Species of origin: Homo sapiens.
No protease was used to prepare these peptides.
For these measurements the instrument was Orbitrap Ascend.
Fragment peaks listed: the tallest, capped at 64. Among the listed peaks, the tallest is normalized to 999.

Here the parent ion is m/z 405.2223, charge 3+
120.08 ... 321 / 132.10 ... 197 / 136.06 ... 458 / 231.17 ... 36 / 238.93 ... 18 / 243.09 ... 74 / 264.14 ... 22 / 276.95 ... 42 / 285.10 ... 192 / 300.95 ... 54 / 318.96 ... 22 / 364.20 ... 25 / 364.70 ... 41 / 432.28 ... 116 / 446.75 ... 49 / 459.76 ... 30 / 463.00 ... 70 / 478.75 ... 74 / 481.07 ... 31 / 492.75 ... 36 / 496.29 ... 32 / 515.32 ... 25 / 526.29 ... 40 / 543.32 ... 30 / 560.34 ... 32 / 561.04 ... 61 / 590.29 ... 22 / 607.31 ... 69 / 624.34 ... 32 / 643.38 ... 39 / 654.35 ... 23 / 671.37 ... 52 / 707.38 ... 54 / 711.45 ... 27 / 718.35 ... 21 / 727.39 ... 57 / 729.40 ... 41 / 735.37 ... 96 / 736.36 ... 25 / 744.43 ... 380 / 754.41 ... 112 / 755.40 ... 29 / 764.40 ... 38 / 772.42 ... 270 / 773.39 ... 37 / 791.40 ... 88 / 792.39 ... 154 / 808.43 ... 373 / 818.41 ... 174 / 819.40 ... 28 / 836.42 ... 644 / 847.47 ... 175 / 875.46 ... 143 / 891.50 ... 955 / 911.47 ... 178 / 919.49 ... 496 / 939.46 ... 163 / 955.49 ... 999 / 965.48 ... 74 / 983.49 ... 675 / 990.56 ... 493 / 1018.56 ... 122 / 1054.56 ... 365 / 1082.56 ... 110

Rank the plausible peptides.
RRFM[Oxidation]QTFVL
Match confidence: 0.99

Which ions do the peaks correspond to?
Imm-F (120.08), y1 (132.10), y2 (231.17), a3 (432.28), b4-CH4SO (543.32), b4-NH3 (590.29), b4 (607.31), b5-CH4SO (671.37), a5 (707.38), b5-NH3 (718.35), b5 (735.37), b6-CH4SO (772.42), a6 (808.43), b6-H2O (818.41), b6 (836.42), b7-CH4SO (919.49), a7 (955.49), b7-H2O (965.48), b7 (983.49), b8-CH4SO (1018.56), a8 (1054.56), b8 (1082.56)

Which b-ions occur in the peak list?
b4, b5, b6, b7 and b8.

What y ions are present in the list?
y1 and y2.

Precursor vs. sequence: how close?
Calculated m/z: 405.2219; error: +1.1 ppm.